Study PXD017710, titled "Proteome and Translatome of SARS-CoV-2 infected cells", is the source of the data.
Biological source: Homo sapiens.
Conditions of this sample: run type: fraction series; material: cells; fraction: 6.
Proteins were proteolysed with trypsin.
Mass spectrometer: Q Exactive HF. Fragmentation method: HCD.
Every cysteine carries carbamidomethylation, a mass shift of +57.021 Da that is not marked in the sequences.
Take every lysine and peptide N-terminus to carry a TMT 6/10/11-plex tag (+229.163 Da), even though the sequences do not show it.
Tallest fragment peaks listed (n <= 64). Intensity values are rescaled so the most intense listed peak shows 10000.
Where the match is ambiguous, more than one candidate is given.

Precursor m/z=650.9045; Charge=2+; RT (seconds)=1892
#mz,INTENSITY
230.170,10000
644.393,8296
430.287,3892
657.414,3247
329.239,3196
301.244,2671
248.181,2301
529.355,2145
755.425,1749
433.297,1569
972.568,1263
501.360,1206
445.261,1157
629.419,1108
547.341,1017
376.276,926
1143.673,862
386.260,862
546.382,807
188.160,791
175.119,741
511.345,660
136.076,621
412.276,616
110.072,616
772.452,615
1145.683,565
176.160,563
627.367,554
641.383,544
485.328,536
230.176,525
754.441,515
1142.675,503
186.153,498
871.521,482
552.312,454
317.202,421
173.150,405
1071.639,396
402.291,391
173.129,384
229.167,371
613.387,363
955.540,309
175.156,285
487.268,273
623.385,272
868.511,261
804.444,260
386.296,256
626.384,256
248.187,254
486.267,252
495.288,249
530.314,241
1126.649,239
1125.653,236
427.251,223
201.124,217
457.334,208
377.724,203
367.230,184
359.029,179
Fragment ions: TV-CO internal (173.129), TV internal (201.124), whole tag (230.170), a1 (301.244), b1 (329.239), y1 (376.276), a2 (402.291), b2-H2O (412.276), b2 (430.287), y2 (433.297), a3 (501.360), b3-H2O (511.345), b3 (529.355), y3-NH3 (530.314), y3 (547.341), y4-H2O (626.384), y4-NH3 (627.367), a4 (629.419), y4 (644.393), b4 (657.414), y5-NH3 (755.425), y5 (772.452), b6 (868.511), y6 (871.521), y7-NH3 (955.540), y7 (972.568)
ID: VTVQPNGK
Estimated confidence: almost certain
Not ruled out: none
Formula: C52[13C]8H103N13[15N]2O16
Error: +2.2 ppm
Bonds covered: 7 of 7
Protein's organism: Homo sapiens
Precursor neutral mass: 1299.794 Da